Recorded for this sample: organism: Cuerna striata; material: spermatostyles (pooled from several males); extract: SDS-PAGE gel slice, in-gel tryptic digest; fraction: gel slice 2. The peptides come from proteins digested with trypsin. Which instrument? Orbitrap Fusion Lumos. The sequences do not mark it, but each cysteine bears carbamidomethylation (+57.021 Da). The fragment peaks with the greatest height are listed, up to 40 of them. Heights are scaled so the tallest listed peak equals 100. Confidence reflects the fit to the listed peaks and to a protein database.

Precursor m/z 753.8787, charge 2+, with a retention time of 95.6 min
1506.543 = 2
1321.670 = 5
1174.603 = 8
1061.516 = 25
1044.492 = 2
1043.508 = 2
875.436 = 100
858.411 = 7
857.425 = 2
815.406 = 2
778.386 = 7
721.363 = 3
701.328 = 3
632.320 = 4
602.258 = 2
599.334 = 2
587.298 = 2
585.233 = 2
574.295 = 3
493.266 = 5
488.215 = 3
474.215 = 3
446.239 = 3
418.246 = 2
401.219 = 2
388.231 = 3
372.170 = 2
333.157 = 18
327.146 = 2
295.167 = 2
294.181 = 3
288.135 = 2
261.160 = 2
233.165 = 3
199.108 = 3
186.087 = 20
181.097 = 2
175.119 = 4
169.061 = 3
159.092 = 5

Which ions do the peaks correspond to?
{"y1 +R": 175.12, "y3 +NV": 388.23, "y5 +GE": 574.30, "y6 +F": 721.36, "y7 +G": 778.39, "y8 +P": 875.44, "y9 +W": 1061.52, "y10 +L": 1174.60, "y11 +F": 1321.67, "b2 +GQ": 186.09, "b3 +F": 333.16, "b4 +L": 446.24, "b5 +W": 632.32, "y8-18": 857.43, "y8-17": 858.41, "y9-18": 1043.51, "y9-17": 1044.49, "b2-17": 169.06, "a4": 418.25, "int FL-28": 233.17, "int FL": 261.16, "int PGFGE": 488.22, "int PGFGEN": 602.26, "immonium W": 159.09}

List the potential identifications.
GQFLWPGFGENVR, probability 0.99

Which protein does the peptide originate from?
Phosphoenolpyruvate carboxykinase [GTP] (g.30617, A0A1B6EVH1, Cuerna arida), residues 421 to 433.

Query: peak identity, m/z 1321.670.
mz=1321.670; ion=y11; description=the last 11 residues (FLWPGFGENVR), charge 1+

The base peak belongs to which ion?
For m/z 875.436, the assignment is y8: the last 8 residues (PGFGENVR), charge 1+.

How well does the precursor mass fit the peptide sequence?
The calculated value is m/z 753.8781, and the resulting error is +0.9 ppm.